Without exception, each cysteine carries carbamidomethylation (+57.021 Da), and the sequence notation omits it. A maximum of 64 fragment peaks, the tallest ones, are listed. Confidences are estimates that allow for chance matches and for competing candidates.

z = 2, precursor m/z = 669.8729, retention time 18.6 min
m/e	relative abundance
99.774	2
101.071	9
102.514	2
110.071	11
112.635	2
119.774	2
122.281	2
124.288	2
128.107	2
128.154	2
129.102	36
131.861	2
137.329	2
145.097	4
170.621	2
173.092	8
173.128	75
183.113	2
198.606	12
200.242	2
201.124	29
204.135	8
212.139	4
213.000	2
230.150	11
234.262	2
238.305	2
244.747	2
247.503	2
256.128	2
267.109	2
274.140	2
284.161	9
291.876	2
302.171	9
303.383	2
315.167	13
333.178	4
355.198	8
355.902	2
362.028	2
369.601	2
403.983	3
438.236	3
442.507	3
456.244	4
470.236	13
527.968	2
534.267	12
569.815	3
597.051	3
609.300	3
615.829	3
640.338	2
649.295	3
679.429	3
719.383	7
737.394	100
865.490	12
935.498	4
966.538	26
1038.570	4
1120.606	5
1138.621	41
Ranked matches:
- TVTATKPGLHEGK (confidence 99%)
Molecular formula: C58H99N17O19
Calculated monoisotopic mass: 1337.7303 Da
Cleavages seen: 9 of 12
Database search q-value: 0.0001
Protein: Ig-like domain-containing protein (A0A5K4FAN4)
Position in protein: 232-244
Measured neutral mass: 1337.731 Da
Order not fixed by the main ion series: T1-V2, G8-L9, G12-K13
Ion assignments:
110.071 Imm-H
129.102 y1-H2O
145.097 TA-CO internal
173.092 TA internal
173.128 a2
183.113 b2-H2O
201.124 b2
204.135 y2
212.139 TK-H2O internal
230.150 TK internal
256.128 TAT-H2O internal
267.109 HE internal
274.140 TAT internal
284.161 b3-H2O
302.171 b3
315.167 y3-H2O
333.178 y3
355.198 b4-H2O
456.244 b5-H2O
470.236 y4
534.267 PGLHE internal
569.815 y11^2
640.338 y6
719.383 y7-H2O
737.394 y7
865.490 y8
966.538 y9
1120.606 y11-H2O
1138.621 y11

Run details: Taxon: Schistosoma mansoni. Conditions of this sample: material: esophageal fragment; time: adult, 45 days after mouse infection. enzyme=trypsin.